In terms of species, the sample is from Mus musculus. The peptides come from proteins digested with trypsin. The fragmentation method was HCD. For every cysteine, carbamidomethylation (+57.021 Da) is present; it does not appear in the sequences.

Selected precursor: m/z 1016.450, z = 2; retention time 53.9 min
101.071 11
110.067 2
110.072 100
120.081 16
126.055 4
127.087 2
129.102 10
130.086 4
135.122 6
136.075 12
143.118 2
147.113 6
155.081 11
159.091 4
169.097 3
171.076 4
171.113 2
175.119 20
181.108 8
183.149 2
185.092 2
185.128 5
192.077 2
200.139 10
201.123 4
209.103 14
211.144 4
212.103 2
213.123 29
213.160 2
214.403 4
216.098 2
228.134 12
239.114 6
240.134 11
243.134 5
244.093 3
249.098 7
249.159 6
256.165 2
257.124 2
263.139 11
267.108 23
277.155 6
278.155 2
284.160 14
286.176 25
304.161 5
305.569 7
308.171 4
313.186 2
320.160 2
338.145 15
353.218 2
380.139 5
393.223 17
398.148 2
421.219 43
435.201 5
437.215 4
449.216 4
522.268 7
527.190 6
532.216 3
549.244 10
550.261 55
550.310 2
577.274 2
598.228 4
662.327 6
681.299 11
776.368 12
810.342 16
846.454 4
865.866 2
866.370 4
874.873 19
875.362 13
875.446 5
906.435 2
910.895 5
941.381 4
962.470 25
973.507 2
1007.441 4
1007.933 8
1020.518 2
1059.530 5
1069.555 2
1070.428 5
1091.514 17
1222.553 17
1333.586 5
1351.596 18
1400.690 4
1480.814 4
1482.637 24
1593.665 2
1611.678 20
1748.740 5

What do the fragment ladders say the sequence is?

Neutral mass 2030.885 Da (precursor m/z 1016.450, 2+).

y series, read from the C-terminus, beginning at water plus a proton (19.018):
y1 175.119: +156.101 = R
y2 304.161: +129.042 = E
y3 435.201: +131.040 = M
y4 549.244: +114.043 = N
y5 662.327: +113.083 = L/I
y6 776.368: +114.041 = N
y7 875.446: +99.078 = V
y8 962.470: +87.024 = S
y9 1091.514: +129.044 = E
y10 1222.553: +131.039 = M
y11 1351.596: +129.043 = E
y12 1482.637: +131.041 = M
y13 1611.678: +129.041 = E
y14 1748.740: +137.062 = H
Subtract the last y ion from the whole peptide (MH+): 283.15 = a gap, not read here

Reading the b ions from the N-terminus, with a proton (1.007) as the start:
b? 213.123: +212.116 = a gap, not read here
b? 284.160: +71.037 = A
b? 421.219: +137.059 = H
b? 550.261: +129.042 = E
b? 681.299: +131.038 = M
b? 810.342: +129.043 = E
b? 941.381: +131.039 = M
b? 1070.428: +129.047 = E

These singly charged ions give only part of the sequence: {212.116}AHEMEMESVNLNMER. Mass does not tell L from I, so L stands for either.

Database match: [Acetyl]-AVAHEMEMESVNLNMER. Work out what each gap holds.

[Acetyl]-AV accounts for the 212.116 gap (calc. 212.116).
Whole peptide: calculated 2030.886 Da, measured 2030.885.

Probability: 99%
Fragment annotation: 110.07 immonium H; 143.12 int. VA-CO; 171.11 int. VA; 175.12 y1; 181.11 int. AH-CO; 185.13 a2; 200.14 int. NL-CO; 209.10 int. AH; 213.12 b2; 228.13 int. NL; 239.11 int. HE-CO; 249.10 int. HE-H2O; 256.17 a3; 267.11 int. HE; 284.16 b3; 304.16 y2; 308.17 int. VAH; 338.15 int. AHE; 380.14 int. HEM-H2O; 393.22 a4; 398.15 int. HEM; 421.22 b4; 435.20 y3; 437.22 int. VAHE; 522.27 a5; 527.19 int. HEME; 532.22 y4-NH3; 549.24 y4; 550.26 b5; 662.33 y5; 681.30 b6; 776.37 y6; 810.34 b7; 865.87 y14-H2O²⁺; 874.87 y14²⁺; 875.45 y7; 941.38 b8; 962.47 y8; 1007.44 prec-H2O²⁺; 1007.93 prec-NH3²⁺; 1070.43 b9; 1091.51 y9; 1222.55 y10; 1333.59 y11-H2O; 1351.60 y11; 1482.64 y12; 1593.67 y13-H2O; 1611.68 y13; 1748.74 y14